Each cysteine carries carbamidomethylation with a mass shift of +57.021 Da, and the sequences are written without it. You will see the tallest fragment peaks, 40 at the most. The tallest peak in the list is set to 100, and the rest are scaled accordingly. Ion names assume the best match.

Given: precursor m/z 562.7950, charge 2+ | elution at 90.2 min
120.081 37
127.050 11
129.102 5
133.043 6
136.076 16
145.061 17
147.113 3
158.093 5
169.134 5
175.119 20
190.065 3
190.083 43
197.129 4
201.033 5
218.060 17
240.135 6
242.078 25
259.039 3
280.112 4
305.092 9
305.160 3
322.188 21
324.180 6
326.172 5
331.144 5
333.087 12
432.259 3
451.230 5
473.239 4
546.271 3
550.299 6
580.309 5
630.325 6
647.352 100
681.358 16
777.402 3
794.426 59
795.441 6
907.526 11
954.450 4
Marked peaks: 175.119 -> y1 | 580.309 -> y4 | 681.358 -> y5 | 907.526 -> y7 | 218.060 -> b2 | 331.144 -> b3 | 158.093 -> y1-NH3 | 190.065 -> a2 | 133.043 -> immonium C(cam) | 136.076 -> immonium Y
ID: GCLLTYLER
Reliability: high, 99%
Other candidates: -
PTMs: only the fixed ones | Chemical formula: C49H81N13O15S | Mass error: +5.2 ppm | Intensity explained: 20% | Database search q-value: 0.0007 | Neutral mass: 1123.575 Da | Order not fixed by the main ion series: G1-C2, Y6-E8

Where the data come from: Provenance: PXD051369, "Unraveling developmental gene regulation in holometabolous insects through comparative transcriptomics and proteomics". The sample was taken from Bombyx mori. The sample: material: whole animal; time: egg, freshly laid (white); stage: egg. The protease here was trypsin. The peptide ions were fragmented by HCD; the mass spectrometer was Orbitrap Exploris 480.